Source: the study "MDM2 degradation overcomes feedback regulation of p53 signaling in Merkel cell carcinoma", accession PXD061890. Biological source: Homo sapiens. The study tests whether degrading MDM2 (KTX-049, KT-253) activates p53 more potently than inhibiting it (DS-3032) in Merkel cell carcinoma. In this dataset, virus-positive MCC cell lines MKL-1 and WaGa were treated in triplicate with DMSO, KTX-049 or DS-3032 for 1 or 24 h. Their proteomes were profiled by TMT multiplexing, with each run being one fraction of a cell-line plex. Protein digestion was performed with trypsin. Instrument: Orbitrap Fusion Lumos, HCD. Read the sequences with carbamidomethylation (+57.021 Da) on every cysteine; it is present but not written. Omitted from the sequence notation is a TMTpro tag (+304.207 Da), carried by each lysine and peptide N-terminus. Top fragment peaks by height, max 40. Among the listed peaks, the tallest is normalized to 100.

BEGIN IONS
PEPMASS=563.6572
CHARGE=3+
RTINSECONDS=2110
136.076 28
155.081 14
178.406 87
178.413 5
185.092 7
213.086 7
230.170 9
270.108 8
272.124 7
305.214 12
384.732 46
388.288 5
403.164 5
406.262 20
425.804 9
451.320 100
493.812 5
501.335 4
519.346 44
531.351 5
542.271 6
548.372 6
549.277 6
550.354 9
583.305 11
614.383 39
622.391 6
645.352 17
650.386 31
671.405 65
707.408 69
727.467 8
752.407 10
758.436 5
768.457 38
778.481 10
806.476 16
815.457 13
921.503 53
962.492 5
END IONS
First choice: TLMGVDPGYK
Conf.: firm, 99%
Next best: -
Modifications: only the fixed ones
Cleavages seen: 9 of 9
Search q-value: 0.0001
Protein's organism: Homo sapiens
Order not shown by the fragments: none
Assignments:
451.320	y1
707.408	b4
671.405	y3
921.503	b6
384.732	y4^2
519.346	b2
614.383	y2
768.457	y4
650.386	b3
136.076	imm Y
406.262	b1
806.476	b5
155.081	int. PG
305.214	cleaved tag
778.481	a5
270.108	int. DPG
185.092	int. DP-CO
213.086	int. DP
272.124	int. GVD
622.391	a3
403.164	int. MGVD
501.335	b2-H2O